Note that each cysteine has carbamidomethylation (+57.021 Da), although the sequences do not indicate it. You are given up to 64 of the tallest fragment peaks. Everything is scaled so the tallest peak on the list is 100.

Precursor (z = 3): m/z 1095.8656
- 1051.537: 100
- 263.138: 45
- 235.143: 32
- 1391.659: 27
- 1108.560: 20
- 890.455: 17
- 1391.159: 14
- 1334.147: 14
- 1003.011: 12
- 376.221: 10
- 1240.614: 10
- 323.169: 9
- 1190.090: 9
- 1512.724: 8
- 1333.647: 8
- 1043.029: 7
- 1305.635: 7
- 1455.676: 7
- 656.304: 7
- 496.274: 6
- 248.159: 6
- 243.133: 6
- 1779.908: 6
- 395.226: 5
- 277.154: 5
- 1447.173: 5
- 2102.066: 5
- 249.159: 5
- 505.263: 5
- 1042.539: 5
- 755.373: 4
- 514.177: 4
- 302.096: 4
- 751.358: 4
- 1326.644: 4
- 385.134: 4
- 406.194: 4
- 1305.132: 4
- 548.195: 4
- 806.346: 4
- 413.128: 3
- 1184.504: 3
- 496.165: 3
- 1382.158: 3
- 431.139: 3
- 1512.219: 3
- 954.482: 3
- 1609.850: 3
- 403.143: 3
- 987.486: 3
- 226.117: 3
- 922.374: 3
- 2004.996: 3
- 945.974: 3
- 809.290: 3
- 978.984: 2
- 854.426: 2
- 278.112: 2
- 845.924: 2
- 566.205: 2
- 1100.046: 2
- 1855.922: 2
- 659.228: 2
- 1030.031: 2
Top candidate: VYLEN[Deamidated]GETYNPPQPTVRPLMTEVCTFTK
P(correct): 0.98
PTMs: deamidation on N5
Calculated mass: 3284.5734 Da
Error: +0.5 ppm
Cleavages seen: 18 of 27
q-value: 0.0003
Organism: Sparus aurata
Neutral mass: 3284.575 Da
Fragment assignments: 248.16 is y2 | 395.23 is y3 | 496.27 is y4 | 656.30 is y5 | 755.37 is y6 | 1326.64 is y11 | 1779.91 is y15 | 890.46 is y15(2+) | 954.48 is y16(2+) | 1003.01 is y17(2+) | 2102.07 is y18 | 1051.54 is y18(2+) | 1108.56 is y19(2+) | 1190.09 is y20(2+) | 1240.61 is y21(2+) | 1305.13 is y22(2+) | 1333.65 is y23(2+) | 1391.16 is y24(2+) | 1455.68 is y25(2+) | 1512.22 is y26(2+) | 263.14 is b2 | 376.22 is b3 | 505.26 is b4 | 806.35 is b7 | 1184.50 is b10 | 945.97 is y16-17(2+) | 1042.54 is y18-18(2+) | 1043.03 is y18-17(2+) | 1100.05 is y19-17(2+) | 1382.16 is y24-18(2+) | 1447.17 is y25-17(2+) | 235.14 is a2 | 226.12 is internal PQ | 243.13 is internal LE | 249.16 is internal YL-28 | 277.15 is internal YL | 278.11 is internal YN | 302.10 is internal EN[Deamidated]G | 323.17 is internal PPQ | 403.14 is internal N[Deamidated]GET | 406.19 is internal YLE | 431.14 is internal EN[Deamidated]GE | 1305.64 is y22(2+)+i | 1334.15 is y23(2+)+i | 1391.66 is y24(2+)+i | 1512.72 is y26(2+)+i

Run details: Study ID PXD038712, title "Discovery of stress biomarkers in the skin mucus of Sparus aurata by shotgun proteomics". Taxon: Sparus aurata. The sample: material: skin mucus; treatment: hypoxia. The protease used was trypsin. MS used: Q Exactive.